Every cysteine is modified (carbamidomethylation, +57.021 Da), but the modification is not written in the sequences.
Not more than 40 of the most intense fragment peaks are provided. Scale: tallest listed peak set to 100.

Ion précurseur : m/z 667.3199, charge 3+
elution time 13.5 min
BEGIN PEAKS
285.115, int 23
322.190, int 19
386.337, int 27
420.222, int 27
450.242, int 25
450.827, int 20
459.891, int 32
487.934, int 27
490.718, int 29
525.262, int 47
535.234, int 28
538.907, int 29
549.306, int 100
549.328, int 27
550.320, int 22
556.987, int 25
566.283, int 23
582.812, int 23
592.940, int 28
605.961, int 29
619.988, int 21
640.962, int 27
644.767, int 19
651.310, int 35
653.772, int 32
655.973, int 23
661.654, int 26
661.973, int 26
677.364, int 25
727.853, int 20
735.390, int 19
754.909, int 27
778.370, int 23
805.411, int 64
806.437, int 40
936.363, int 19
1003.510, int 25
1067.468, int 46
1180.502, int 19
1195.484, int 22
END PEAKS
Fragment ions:
- y3 +ICK, 420.222
- y6 +QTE, 778.370
- y8^2 +SD, 490.718
- y9 +S, 1067.468
- b3 +HIA, 322.190
- b4 +Q, 450.242
- b5 +V, 549.306
- b6 +Q, 677.364
- b8 +GA, 805.411
- y12-17^2, 653.772
- b10-17, 1003.510
- parent-17^3, 661.654
Sequences that fit:
1) HIAQVQGAQSSDQTEICK | very likely, 90%
PTMs: only the fixed ones; Intensity explained: 38%; Precursor neutral mass: 1998.938 Da; Order taken from the database: H1-A3, G7-A8, S11-D12, Q13-E15, I16-K18

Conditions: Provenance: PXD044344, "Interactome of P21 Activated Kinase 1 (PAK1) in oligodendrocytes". The sample material stems from Rattus norvegicus. The peptides result from digestion with trypsin. The instrument in this experiment was timsTOF Pro.